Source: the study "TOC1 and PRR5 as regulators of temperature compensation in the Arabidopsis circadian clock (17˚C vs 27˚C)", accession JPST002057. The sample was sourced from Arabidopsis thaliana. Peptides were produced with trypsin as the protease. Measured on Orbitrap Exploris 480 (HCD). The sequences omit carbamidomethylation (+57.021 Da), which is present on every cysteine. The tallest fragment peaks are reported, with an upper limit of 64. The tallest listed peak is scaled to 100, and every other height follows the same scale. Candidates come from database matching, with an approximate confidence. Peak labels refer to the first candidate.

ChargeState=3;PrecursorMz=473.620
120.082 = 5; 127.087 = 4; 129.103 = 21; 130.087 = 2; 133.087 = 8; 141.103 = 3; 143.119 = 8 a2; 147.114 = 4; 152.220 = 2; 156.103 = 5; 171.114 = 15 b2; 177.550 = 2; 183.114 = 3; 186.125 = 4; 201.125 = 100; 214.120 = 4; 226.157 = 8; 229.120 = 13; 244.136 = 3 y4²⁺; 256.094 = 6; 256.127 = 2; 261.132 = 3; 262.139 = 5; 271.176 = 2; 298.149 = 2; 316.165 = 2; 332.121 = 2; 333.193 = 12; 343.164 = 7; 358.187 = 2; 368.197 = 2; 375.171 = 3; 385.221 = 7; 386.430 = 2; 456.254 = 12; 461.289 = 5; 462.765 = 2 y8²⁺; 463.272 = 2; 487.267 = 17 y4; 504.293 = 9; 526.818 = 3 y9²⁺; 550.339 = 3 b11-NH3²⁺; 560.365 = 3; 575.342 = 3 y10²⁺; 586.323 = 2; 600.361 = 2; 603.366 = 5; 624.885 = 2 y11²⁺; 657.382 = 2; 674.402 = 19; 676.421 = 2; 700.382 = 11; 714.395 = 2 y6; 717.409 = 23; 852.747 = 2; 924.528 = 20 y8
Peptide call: VAVPKPINLPSQR
Match probability: 99%
Modifications: none
Formula: C64H111N19O17
Theoretical neutral mass: 1417.8405 Da
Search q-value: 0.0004
Measured neutral mass: 1417.838 Da
Residues whose order the peaks leave open: V1-A2, P6-I7, N8-L9, P10-R13